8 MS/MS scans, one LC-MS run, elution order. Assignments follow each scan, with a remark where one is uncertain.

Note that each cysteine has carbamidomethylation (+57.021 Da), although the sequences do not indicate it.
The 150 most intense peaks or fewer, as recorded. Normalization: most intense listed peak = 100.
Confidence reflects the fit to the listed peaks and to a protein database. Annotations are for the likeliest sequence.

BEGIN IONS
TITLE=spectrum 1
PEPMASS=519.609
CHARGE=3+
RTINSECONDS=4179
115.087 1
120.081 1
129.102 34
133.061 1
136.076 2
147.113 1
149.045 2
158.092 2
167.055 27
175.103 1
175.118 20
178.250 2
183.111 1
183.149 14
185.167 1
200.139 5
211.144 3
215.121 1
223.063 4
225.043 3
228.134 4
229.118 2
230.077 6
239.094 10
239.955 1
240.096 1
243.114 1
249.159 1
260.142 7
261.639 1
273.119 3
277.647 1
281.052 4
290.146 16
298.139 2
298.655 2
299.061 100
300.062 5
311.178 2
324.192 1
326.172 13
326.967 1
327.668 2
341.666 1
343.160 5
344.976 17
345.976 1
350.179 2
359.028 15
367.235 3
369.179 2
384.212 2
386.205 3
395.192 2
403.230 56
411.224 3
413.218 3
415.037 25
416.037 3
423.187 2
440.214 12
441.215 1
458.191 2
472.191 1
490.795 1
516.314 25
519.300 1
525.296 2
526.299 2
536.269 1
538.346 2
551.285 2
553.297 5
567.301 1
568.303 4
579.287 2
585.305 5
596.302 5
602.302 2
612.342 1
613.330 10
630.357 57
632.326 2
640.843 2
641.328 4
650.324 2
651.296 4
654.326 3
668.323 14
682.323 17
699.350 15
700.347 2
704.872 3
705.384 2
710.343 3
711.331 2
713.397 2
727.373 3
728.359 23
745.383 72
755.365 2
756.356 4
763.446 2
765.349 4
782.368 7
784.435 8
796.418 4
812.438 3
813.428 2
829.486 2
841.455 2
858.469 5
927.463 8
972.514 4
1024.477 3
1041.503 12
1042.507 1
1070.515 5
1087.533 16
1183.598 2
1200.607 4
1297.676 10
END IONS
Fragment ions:
175.118	y1
290.146	y2
403.230	y3
516.314	y4
630.357	y5
745.383	y6
858.469	y7
972.514	y8
1087.533	y9
1200.607	y10
1297.676	y11
713.397	y12^2
260.142	b2
585.305	b5
699.350	b6
350.179	b6^2
812.438	b7
927.463	b8
1041.503	b9
158.092	y1-NH3
273.119	y2-NH3
386.205	y3-NH3
612.342	y5-H2O
613.330	y5-NH3
727.373	y6-H2O
728.359	y6-NH3
1070.515	y9-NH3
1183.598	y10-NH3
704.872	y12-NH3^2
243.114	b2-NH3
567.301	b5-H2O
682.323	b6-NH3
341.666	b6-NH3^2
1024.477	b9-NH3
784.435	a7
183.149	int. PI-CO
200.139	int. NL-CO
211.144	int. PI
228.134	int. NL
229.118	int. ID
230.077	int. DN
326.172	int. PID
343.160	int. IDN
440.214	int. PIDN
458.191	int. DNLD
553.297	int. PIDNL
668.323	int. PIDNLD
441.215	int. PIDN iso1
700.347	b6 iso1
1042.507	b9 iso1
Assignment: MKPIDNLDNLLDR, near certain

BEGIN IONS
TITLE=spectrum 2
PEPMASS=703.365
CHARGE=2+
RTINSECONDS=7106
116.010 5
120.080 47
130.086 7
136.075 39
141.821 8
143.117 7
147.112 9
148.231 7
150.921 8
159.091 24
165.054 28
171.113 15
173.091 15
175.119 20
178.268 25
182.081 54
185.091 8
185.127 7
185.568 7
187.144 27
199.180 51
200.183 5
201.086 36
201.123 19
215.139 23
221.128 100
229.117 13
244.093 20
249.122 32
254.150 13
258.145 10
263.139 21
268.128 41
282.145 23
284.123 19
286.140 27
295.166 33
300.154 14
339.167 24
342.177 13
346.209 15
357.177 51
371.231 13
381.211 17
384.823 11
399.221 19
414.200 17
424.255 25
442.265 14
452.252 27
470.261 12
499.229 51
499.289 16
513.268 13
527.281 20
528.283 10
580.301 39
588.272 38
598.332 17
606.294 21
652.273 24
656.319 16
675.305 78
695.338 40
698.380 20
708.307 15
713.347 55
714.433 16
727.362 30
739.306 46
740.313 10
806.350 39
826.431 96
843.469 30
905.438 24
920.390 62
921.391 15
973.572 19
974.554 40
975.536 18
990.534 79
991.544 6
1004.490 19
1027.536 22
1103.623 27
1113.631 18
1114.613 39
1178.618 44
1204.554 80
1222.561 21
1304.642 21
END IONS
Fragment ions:
182.081	y1
295.166	y2
580.301	y5
201.086	b2
300.154	b3
357.177	b4
470.261	b5
713.347	b7
826.431	b8
282.145	b3-H2O
339.167	b4-H2O
452.252	b5-H2O
695.338	b7-H2O
173.091	a2
442.265	a5
268.128	int. PST-H2O
286.140	int. PST
399.221	int. LPST
414.200	int. GIQD
136.075	Imm-Y
Assignment: EAVGIQDLPSTLY, near certain

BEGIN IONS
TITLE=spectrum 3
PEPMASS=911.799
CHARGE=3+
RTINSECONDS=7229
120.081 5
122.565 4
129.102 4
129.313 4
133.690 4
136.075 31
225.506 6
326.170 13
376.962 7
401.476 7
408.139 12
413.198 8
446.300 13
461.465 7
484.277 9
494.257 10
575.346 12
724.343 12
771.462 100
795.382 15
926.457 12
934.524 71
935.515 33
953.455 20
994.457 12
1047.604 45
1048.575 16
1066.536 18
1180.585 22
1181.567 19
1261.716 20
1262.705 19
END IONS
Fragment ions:
446.300	y4
575.346	y5
771.462	y7
934.524	y8
1047.604	y9
1261.716	y11
724.343	b6
795.382	b7
953.455	b9
1066.536	b10
1180.585	b11
129.102	y1-H2O
326.170	int. PVE
408.139	int. YED
136.075	Imm-Y
Assignment: WLHEASAGTLNYEDVLYPVESVLK, very likely

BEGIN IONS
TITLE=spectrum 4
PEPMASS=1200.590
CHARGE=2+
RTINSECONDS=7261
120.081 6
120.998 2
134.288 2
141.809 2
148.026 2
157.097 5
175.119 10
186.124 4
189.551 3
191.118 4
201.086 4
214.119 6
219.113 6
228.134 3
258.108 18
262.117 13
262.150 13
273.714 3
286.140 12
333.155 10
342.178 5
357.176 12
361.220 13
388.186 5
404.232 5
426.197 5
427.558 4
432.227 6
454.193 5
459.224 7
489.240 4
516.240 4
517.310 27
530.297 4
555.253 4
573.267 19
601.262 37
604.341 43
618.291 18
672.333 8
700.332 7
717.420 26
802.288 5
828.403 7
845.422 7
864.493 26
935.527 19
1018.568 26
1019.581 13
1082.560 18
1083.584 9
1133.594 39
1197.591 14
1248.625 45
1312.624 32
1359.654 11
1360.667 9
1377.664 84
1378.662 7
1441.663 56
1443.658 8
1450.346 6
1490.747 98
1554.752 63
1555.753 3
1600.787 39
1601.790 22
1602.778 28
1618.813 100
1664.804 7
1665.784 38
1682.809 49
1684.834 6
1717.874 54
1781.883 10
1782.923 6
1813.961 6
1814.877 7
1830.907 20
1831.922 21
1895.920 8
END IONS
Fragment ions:
175.119	y1
262.150	y2
361.220	y3
517.310	y5
604.341	y6
717.420	y7
864.493	y8
935.527	y9
1082.560	y10
1197.591	y11
1312.624	y12
1441.663	y13
1554.752	y14
1682.809	y15
1781.883	y16
1895.920	y17
157.097	b2
286.140	b3
357.176	b4
618.291	b6
845.422	b8
1018.568	y10-CH4SO
1133.594	y11-CH4SO
1248.625	y12-CH4SO
1377.664	y13-CH4SO
1490.747	y14-CH4SO
1618.813	y15-CH4SO
1664.804	y15-H2O
1665.784	y15-NH3
1717.874	y16-CH4SO
1831.922	y17-CH4SO
601.262	b6-NH3
700.332	b7-NH3
186.124	int. NV-CO
191.118	int. AF-CO
201.086	int. EA
214.119	int. NV
219.113	int. AF
228.134	int. VQ
258.108	int. GEA
262.117	int. FN
333.155	int. AFN
342.178	int. NVQ
432.227	int. AFNV
120.081	Imm-F
1378.662	y13-CH4SO iso1
1555.753	y14 iso1
Assignment: VGEAFNVQLEDDM[+15.9949]AFLSGVVSR via the M+1 peak, near certain

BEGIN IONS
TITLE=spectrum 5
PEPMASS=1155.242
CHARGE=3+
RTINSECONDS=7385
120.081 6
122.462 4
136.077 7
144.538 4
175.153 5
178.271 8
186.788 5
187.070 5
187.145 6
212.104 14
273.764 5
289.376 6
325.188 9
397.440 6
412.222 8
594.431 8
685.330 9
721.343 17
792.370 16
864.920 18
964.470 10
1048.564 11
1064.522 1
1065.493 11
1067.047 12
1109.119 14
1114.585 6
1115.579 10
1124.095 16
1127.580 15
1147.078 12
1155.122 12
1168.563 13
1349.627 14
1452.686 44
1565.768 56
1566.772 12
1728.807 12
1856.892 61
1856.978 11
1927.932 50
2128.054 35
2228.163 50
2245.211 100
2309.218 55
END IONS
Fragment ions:
1452.686	b13
1565.768	b14
864.920	b15^2
1856.892	b16
1927.932	b17
964.470	b17^2
2128.054	b19
1064.522	b19^2
325.188	int. PNI
412.222	int. PNIS
120.081	Imm-F
136.077	Imm-Y
1566.772	b14 iso1
Assignment: YLISSHTHPTADEIYQALSPDFPNISVATIY, toss-up

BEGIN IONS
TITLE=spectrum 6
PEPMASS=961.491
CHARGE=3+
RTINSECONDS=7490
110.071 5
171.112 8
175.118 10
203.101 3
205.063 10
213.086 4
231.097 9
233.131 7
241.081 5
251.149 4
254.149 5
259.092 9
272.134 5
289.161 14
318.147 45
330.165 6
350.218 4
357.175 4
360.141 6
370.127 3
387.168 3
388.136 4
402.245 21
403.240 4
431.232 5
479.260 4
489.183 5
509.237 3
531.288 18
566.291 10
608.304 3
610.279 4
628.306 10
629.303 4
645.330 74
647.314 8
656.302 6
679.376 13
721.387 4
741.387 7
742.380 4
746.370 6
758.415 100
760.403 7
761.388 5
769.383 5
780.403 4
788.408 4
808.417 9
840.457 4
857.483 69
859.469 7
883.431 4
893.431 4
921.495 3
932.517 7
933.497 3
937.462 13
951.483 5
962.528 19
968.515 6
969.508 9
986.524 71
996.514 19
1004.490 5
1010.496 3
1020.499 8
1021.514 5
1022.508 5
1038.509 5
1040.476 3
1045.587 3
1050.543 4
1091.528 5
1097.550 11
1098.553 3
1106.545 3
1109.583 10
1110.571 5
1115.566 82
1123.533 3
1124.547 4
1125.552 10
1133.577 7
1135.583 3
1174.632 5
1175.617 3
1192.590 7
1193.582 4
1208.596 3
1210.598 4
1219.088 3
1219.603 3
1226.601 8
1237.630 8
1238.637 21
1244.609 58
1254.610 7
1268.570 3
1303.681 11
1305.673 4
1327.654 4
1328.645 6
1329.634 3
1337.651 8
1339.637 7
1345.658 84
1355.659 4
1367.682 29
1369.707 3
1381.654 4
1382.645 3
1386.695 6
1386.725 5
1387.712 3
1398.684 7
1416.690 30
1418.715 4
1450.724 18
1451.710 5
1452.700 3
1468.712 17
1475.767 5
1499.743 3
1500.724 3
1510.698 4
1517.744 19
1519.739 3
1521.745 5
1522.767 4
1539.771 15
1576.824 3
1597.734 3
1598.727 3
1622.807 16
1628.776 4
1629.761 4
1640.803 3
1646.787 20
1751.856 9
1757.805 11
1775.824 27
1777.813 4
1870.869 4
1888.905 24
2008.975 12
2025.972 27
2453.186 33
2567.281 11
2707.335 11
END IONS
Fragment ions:
175.118	y1
289.161	y2
402.245	y3
531.288	y4
986.524	y8
1115.566	y9
1244.609	y10
1345.658	y11
1416.690	y12
1517.744	y13
1646.787	y14
1775.824	y15
1888.905	y16
171.112	b2
645.330	b6
758.415	b7
857.483	b8
2025.972	b18
272.134	y2-NH3
628.306	y5-NH3
741.387	y6-NH3
840.457	y7-NH3
968.515	y8-H2O
969.508	y8-NH3
1097.550	y9-H2O
1226.601	y10-H2O
1327.654	y11-H2O
1328.645	y11-NH3
1398.684	y12-H2O
1499.743	y13-H2O
1500.724	y13-NH3
1628.776	y14-H2O
1757.805	y15-H2O
760.403	b14-H2O^2
1004.490	b18-H2O^2
203.101	int. SE[+14.0157]-CO
213.086	int. SE[+14.0157]-H2O
231.097	int. SE[+14.0157]
241.081	int. EE-H2O
251.149	int. HL
259.092	int. EE
350.218	int. IVH
357.175	int. LNE
360.141	int. EET
370.127	int. EEE-H2O
388.136	int. EEE
479.260	int. VHLE
489.183	int. TEEE
509.237	int. HLEE
110.071	Imm-H
629.303	y5-NH3 iso1
1098.553	y9-H2O iso1
Assignment: IGMISE[+14.0157]IVHLEETATEEEVLNELNR, likely

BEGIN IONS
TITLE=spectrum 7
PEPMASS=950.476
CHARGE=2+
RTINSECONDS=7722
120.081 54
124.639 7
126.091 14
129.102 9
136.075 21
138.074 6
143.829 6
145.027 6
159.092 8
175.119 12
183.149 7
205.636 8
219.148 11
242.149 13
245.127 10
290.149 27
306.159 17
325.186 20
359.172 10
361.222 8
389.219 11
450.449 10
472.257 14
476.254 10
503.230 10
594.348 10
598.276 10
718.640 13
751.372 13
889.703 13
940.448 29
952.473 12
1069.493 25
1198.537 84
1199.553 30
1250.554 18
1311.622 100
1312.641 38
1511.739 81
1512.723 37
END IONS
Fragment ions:
175.119	y1
306.159	y2
940.448	y7
1069.493	y8
1198.537	y9
1311.622	y10
1511.739	y12
290.149	b3
389.219	b4
476.254	b5
361.222	a4
242.149	int. IQ
120.081	Imm-F
136.075	Imm-Y
Assignment: AAFVSIIEETIQYEMR, very likely

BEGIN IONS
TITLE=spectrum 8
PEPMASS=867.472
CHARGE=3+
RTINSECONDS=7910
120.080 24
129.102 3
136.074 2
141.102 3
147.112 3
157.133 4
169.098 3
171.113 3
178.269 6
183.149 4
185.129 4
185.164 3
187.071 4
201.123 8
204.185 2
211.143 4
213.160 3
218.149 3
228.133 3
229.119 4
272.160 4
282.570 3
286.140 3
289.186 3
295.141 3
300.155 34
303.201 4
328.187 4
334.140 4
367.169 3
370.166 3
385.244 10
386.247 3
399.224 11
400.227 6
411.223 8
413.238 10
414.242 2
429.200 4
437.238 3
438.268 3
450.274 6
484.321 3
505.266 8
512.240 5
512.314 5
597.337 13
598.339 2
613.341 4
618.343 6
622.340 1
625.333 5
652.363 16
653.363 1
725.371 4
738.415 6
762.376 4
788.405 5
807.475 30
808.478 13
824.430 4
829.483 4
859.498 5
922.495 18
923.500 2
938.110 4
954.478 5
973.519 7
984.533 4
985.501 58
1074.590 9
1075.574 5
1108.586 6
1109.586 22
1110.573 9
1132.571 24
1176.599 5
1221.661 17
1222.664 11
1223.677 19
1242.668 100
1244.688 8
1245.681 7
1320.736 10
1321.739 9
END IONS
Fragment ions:
147.112	y1
218.149	y2
289.186	y3
505.266	y5
618.343	y6
859.498	y8
973.519	y9
1074.590	y10
1242.668	y12
211.143	b2
411.223	b4
652.363	b6
985.501	b9
1132.571	b10
129.102	y1-H2O
201.123	y2-NH3
272.160	y3-NH3
183.149	a2
141.102	int. PA-CO
157.133	int. IA-CO
169.098	int. PA
185.129	int. IA
187.071	int. AD
334.140	int. FAD
625.333	int. PATNQI
120.080	Imm-F
653.363	b6 iso1
Assignment: PIAEIQFADFILPATNQIISEAAK, near certain

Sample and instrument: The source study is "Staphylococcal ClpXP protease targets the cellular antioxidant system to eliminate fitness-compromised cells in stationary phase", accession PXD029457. Source organism: Staphylococcus aureus. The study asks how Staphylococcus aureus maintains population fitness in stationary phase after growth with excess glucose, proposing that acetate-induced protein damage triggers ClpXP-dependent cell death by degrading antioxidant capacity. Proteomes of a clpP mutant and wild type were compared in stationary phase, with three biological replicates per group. The protein sample was treated with trypsin for digestion. The mass spectrometer was Orbitrap Fusion Lumos.